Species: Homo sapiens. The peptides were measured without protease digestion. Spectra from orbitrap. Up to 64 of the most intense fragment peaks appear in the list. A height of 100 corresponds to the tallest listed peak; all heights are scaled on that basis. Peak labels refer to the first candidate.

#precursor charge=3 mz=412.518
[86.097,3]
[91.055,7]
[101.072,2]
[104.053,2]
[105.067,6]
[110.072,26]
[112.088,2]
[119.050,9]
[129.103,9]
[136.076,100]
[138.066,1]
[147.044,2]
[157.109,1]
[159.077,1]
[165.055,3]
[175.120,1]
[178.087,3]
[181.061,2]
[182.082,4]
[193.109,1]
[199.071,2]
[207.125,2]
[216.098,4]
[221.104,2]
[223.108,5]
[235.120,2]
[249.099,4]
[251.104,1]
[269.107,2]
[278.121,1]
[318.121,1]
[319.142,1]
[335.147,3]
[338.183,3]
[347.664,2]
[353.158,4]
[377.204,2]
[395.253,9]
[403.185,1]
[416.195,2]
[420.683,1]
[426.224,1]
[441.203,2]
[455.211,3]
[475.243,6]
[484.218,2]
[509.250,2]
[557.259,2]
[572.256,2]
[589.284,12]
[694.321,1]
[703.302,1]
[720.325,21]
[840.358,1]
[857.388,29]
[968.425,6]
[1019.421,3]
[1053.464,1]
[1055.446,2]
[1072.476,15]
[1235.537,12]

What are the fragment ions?
y1 +Y 182.08; y2 +R 338.18; y3 +H 475.24; y4 +N 589.28; y5 +M 720.33; y6 +H 857.39; y8 +SQ 1072.48; b2 +YS 251.10; y4-17 572.26; y5-17 703.30; y6-17 840.36; y6-17^2 420.68; y7-17 968.43; y8-17 1055.45; a2 223.11; prec 1235.54; int SQ 216.10; int HM 269.11; int SQH-18 335.15; int SQH 353.16; immonium Q 101.07; immonium M 104.05; immonium H 110.07; immonium R-17 112.09; immonium Y 136.08

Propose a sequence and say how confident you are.
- YSQHMNHRY, secure, 99%

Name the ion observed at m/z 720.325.
The ion observed at m/z 720.325 is y5. It represents the last 5 residues (MNHRY), charge 1+.